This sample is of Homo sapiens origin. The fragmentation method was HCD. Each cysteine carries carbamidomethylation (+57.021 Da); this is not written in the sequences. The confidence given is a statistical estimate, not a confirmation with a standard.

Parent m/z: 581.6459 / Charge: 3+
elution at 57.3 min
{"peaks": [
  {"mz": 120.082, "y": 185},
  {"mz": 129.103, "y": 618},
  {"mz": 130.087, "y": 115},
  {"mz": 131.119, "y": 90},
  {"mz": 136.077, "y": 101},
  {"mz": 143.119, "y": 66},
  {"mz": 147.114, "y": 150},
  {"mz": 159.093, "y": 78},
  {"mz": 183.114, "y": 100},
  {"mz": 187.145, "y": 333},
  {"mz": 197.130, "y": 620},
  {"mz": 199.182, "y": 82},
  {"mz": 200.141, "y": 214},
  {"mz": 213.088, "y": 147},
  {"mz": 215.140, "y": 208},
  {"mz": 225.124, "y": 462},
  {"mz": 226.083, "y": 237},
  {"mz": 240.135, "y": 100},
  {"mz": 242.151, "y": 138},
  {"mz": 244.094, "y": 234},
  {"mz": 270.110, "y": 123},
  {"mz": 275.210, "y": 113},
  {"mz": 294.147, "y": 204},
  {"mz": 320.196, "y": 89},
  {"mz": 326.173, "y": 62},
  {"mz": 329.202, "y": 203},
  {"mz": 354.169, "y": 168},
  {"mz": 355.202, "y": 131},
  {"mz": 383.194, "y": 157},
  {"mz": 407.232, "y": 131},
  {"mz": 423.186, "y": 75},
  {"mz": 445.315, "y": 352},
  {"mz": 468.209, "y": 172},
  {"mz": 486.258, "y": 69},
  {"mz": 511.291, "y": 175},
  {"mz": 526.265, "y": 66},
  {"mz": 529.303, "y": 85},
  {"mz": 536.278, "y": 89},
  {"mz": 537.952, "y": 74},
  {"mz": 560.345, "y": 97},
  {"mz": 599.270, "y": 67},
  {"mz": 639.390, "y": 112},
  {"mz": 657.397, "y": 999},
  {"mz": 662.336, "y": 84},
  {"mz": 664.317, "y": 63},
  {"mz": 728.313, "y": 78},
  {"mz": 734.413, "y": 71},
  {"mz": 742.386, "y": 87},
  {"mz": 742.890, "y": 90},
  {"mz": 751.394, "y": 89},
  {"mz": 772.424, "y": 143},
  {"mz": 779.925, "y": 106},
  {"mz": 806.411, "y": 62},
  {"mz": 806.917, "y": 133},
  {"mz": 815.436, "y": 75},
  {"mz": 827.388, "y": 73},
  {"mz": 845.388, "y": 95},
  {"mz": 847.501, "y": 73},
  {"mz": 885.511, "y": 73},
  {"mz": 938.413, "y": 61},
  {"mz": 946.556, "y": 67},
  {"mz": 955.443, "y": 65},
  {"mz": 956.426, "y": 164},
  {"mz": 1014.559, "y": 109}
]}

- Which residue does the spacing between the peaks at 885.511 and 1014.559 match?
  The residue matching the gap of 129.048 is glutamate (E), residue mass 129.043.

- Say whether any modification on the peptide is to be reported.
  No, none to report.

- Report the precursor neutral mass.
  1741.916 Da [(m/z − 1.00728) × 3].

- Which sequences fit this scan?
  IQETEKELDPDGLKK
Posterior probability: 0.99
Alternative assignments: none found

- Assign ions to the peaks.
  147.114 y1 | 275.210 y2 | 445.315 y4 | 560.345 y5 | 657.397 y6 | 329.202 y6(2+) | 772.424 y7 | 885.511 y8 | 1014.559 y9 | 751.394 y13(2+) | 242.151 b2 | 486.258 b8(2+) | 129.103 y1-H2O | 130.087 y1-NH3 | 639.390 y6-H2O | 320.196 y6-H2O(2+) | 742.386 y13-H2O(2+) | 742.890 y13-NH3(2+) | 806.917 y14-NH3(2+) | 225.124 b2-NH3 | 354.169 b3-NH3 | 270.110 PDG internal | 326.173 LDP internal | 383.194 PDGL internal | 511.291 PDGLK internal